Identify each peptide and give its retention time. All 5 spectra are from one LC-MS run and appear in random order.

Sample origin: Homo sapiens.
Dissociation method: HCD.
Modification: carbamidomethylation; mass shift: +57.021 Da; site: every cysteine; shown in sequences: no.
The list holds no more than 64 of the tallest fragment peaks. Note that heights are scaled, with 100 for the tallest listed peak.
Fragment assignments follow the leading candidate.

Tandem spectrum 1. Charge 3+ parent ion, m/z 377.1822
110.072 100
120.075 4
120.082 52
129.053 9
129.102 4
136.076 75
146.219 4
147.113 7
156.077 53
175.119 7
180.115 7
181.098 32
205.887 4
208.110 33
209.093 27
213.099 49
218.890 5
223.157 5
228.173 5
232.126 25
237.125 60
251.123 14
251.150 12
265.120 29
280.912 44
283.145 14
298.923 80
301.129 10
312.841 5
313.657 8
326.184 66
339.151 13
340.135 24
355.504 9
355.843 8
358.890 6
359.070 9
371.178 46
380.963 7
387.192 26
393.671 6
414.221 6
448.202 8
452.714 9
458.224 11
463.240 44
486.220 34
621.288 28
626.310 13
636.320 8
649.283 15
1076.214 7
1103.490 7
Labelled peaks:
156.077 → y(1) +H
213.099 → y(2) +G
326.184 → y(3) +L
463.240 → y(4) +H
232.126 → y(4)(2+)
626.310 → y(5) +Y
313.657 → y(5)(2+)
387.192 → y(6)(2+) +F
452.714 → y(7)(2+) +M
208.110 → b(2)-18
209.093 → b(2)-17
339.151 → b(3)-18
340.135 → b(3)-17
486.220 → b(4)-18
649.283 → b(5)-18
393.671 → b(6)-18(2+)
371.178 → precursor-18(3+)
223.157 → internal HL-28
251.150 → internal HL
301.129 → internal YH
448.202 → internal FYH
110.072 → imm H
120.082 → imm F
136.076 → imm Y
Top candidate: QPMFYHLGH
Certainty: 99%
RT (min): 37.5

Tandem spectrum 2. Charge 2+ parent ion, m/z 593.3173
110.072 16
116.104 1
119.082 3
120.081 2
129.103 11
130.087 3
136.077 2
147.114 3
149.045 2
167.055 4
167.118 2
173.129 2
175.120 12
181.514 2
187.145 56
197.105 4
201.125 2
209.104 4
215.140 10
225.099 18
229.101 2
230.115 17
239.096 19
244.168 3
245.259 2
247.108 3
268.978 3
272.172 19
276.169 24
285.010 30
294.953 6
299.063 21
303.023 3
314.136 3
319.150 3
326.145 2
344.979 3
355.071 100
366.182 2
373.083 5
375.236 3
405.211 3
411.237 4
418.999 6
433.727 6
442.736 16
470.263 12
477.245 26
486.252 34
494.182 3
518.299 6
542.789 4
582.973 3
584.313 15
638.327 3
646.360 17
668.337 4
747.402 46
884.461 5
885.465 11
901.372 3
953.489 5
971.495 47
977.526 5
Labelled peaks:
175.120 → y(1) +R
276.169 → y(2) +T
405.211 → y(3) +E
518.299 → y(4) +L
646.360 → y(5) +Q
747.402 → y(6) +T
884.461 → y(7) +H
442.736 → y(7)(2+)
971.495 → y(8) +S
486.252 → y(8)(2+)
542.789 → y(9)(2+) +I
215.140 → b(2) +TI
668.337 → b(6)
433.727 → y(7)-18(2+)
953.489 → y(8)-18
477.245 → y(8)-18(2+)
187.145 → a(2)
584.313 → precursor-18(2+)
173.129 → internal IS-28
197.105 → internal SH-28
201.125 → internal IS
225.099 → internal SH
230.115 → internal TQ
326.145 → internal SHT
110.072 → imm H
Top candidate: TISHTQLETR
Certainty: 99%
RT (min): 28.4

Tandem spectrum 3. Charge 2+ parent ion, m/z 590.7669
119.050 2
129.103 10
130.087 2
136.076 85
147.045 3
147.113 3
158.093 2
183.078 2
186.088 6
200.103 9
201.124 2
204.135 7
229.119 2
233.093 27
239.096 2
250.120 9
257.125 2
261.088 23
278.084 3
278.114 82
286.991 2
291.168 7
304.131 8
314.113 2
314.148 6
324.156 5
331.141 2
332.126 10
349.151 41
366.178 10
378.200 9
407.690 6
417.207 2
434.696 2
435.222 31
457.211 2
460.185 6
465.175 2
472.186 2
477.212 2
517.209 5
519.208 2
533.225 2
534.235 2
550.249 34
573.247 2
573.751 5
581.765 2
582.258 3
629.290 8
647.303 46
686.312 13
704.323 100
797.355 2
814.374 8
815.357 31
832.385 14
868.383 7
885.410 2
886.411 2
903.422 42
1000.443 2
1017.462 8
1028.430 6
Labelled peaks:
147.113 → y(1) +K
204.135 → y(2) +G
291.168 → y(3) +S
378.200 → y(4) +S
435.222 → y(5) +G
550.249 → y(6) +N[+0.9840]
647.303 → y(7) +P
324.156 → y(7)(2+)
704.323 → y(8) +G
832.385 → y(9) +Q
903.422 → y(10) +A
1017.462 → y(11) +N
278.114 → b(2) +YN
349.151 → b(3) +A
477.212 → b(4) +Q
534.235 → b(5) +G
129.103 → y(1)-18
130.087 → y(1)-17
417.207 → y(5)-18
533.225 → y(6)-17
629.290 → y(7)-18
686.312 → y(8)-18
814.374 → y(9)-18
815.357 → y(9)-17
407.690 → y(9)-18(2+)
885.410 → y(10)-18
1000.443 → y(11)-17
261.088 → b(2)-17
331.141 → b(3)-18
332.126 → b(3)-17
460.185 → b(4)-17
517.209 → b(5)-17
250.120 → a(2)
581.765 → precursor-18(2+)
582.258 → precursor-17(2+)
158.093 → internal NA-28
186.088 → internal NA
200.103 → internal AQ
257.125 → internal AQG
314.148 → internal NAQ
136.076 → imm Y
Top candidate: YNAQGPN[+0.9840]GSSGK
Certainty: 99%
RT (min): 21.5

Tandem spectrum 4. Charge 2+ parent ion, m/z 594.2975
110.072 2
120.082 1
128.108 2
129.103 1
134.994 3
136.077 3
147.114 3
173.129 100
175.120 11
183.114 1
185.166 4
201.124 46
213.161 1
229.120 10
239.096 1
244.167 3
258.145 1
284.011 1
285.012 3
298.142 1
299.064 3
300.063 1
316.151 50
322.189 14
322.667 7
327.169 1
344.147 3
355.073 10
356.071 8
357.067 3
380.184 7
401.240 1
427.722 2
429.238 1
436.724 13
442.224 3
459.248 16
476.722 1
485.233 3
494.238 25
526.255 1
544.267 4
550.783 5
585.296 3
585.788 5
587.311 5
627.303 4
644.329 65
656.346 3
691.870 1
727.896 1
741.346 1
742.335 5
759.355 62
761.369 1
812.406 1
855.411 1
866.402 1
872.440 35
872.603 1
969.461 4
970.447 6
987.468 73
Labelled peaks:
175.120 → y(1) +R
322.189 → y(2) +F
459.248 → y(3) +H
587.311 → y(4) +Q
644.329 → y(5) +G
322.667 → y(5)(2+)
759.355 → y(6) +D
380.184 → y(6)(2+)
872.440 → y(7) +L
436.724 → y(7)(2+)
987.468 → y(8) +D
494.238 → y(8)(2+)
550.783 → y(9)(2+) +L
201.124 → b(2) +SL
316.151 → b(3) +D
429.238 → b(4) +L
544.267 → b(5) +D
866.402 → b(8) +GQH
442.224 → y(3)-17
627.303 → y(5)-17
741.346 → y(6)-18
742.335 → y(6)-17
855.411 → y(7)-17
427.722 → y(7)-18(2+)
969.461 → y(8)-18
970.447 → y(8)-17
485.233 → y(8)-18(2+)
183.114 → b(2)-18
298.142 → b(3)-18
526.255 → b(5)-18
173.129 → a(2)
401.240 → a(4)
585.296 → precursor-18(2+)
585.788 → precursor-17(2+)
229.120 → internal LD
344.147 → internal DLD
110.072 → imm H
120.082 → imm F
Top candidate: SLDLDGQHFR
Certainty: 99%
RT (min): 41.0

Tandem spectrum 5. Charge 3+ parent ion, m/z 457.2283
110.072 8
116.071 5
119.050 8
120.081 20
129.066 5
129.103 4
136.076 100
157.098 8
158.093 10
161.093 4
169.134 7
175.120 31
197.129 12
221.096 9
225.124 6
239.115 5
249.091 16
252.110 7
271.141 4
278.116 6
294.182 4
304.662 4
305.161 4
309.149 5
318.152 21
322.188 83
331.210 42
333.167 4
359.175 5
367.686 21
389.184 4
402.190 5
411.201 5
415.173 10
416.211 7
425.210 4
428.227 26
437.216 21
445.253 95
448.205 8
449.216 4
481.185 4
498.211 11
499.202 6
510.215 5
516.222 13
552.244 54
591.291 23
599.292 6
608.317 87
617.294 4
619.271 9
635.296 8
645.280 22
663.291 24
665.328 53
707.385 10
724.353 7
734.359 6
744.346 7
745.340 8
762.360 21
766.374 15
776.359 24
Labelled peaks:
175.120 → y(1) +R
331.210 → y(3) +GV
445.253 → y(4) +N
608.317 → y(5) +Y
304.662 → y(5)(2+)
707.385 → y(6) +V
278.116 → b(2) +YN
415.173 → b(3) +H
516.222 → b(4) +T
663.291 → b(5) +F
762.360 → b(6) +V
158.093 → y(1)-17
428.227 → y(4)-17
591.291 → y(5)-17
498.211 → b(4)-18
645.280 → b(5)-18
744.346 → b(6)-18
745.340 → b(6)-17
635.296 → a(5)
734.359 → a(6)
129.103 → internal GV-28
157.098 → internal GV
239.115 → internal HT
252.110 → internal NH
271.141 → internal NGV
110.072 → imm H
120.081 → imm F
136.076 → imm Y
Top candidate: YNHTFVYNGVR
Certainty: 99%
RT (min): 32.3